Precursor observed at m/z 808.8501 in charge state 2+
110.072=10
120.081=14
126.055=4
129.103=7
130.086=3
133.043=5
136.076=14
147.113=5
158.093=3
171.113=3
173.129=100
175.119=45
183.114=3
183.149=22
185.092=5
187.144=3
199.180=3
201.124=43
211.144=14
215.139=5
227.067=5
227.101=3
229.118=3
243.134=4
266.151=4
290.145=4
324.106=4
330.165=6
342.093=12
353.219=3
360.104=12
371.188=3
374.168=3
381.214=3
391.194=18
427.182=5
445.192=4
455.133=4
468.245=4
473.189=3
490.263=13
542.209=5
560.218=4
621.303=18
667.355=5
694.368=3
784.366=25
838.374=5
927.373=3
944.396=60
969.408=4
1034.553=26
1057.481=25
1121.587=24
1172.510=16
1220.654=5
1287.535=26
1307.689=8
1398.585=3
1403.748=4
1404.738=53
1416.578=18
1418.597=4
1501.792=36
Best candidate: SLEDDIC(+57.02)YMVTDR
Confidence: very high, 99%
Elemental formula: C66H105N17O26S2; Calculated mass: 1615.6858 Da; Mass error: -0.1 ppm; Cleavages seen: 11 of 12; Neutral mass: 1615.686 Da
Identified fragments: a2 173.129, y7 944.396, y1 175.119, b2 201.124, y10 1287.535, y6 784.366, y8 1057.481, y3 391.194, y5 621.303, y11 1416.578, y9 1172.510, immonium Y 136.076, y4 490.263, internal-EDD 360.104, internal-EDD-18 342.093, b3 330.165, b4-18 427.182, internal-LE-28 215.139, immonium C(cam) 133.043, b5-18 542.209, b4 445.192, internal-LE 243.134, b5 560.218, y2 290.145, y3-17 374.168, internal-DI 229.118, y1-17 158.093, b2-18 183.114, y7-17 927.373, internal-LEDD 473.189

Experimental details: The study covers Spodoptera frugiperda and Trichoplusia ni. Conditions of this sample: strain: Sf21; material: cells; extract: tryptic peptides, high pH reversed-phase prefractionated; method: MaxQuant Andromeda peak list, HCD FTMS. The digest was prepared with trypsin. These are deconvoluted peaks, so an ion of higher charge, the precursor included, can appear at its 1+ m/z.